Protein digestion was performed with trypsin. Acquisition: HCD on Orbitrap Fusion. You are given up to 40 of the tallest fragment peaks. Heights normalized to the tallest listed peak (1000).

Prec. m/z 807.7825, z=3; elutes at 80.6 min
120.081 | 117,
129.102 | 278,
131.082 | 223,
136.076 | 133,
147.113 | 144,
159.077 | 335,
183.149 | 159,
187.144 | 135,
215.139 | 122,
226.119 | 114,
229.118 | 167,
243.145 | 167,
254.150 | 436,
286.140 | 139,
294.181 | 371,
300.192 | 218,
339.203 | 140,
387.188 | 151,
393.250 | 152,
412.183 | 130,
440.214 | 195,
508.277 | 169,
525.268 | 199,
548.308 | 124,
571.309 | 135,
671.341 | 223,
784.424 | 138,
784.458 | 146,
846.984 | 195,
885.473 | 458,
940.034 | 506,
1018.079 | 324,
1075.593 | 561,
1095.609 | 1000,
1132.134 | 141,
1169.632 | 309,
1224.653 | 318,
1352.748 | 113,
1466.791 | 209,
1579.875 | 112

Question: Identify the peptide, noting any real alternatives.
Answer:
1. GTIDGVSVIINKEPITLYDVFK, very strong, 99%

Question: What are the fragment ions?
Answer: 147.11: y1, 294.18: y2, 393.25: y3, 508.28: y4, 671.34: y5, 784.42: y6, 885.47: y7, 1095.61: y9, 548.31: y9(2+), 1224.65: y10, 1352.75: y11, 1466.79: y12, 1579.88: y13, 846.98: y14(2+), 940.03: y16(2+), 1018.08: y18(2+), 1075.59: y19(2+), 1132.13: y20(2+), 159.08: b2, 387.19: b4, 129.10: y1-H2O, 254.15: b3-H2O, 525.27: b6-H2O, 131.08: a2, 187.14: internal TI-CO, 215.14: internal TI, 229.12: internal ID, 243.15: internal NK, 286.14: internal IDG, 300.19: internal SVI, 120.08: imm(F), 136.08: imm(Y)

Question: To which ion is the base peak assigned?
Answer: At m/z 1095.609: y9, corresponding to the last 9 residues (PITLYDVFK), charge 1+.

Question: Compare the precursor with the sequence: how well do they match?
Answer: +2.2 ppm, based on a calculated m/z of 807.7807.

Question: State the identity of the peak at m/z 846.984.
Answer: You are looking at y14(2+) at m/z 846.984, which corresponds to the last 14 residues (IINKEPITLYDVFK), charge 2+.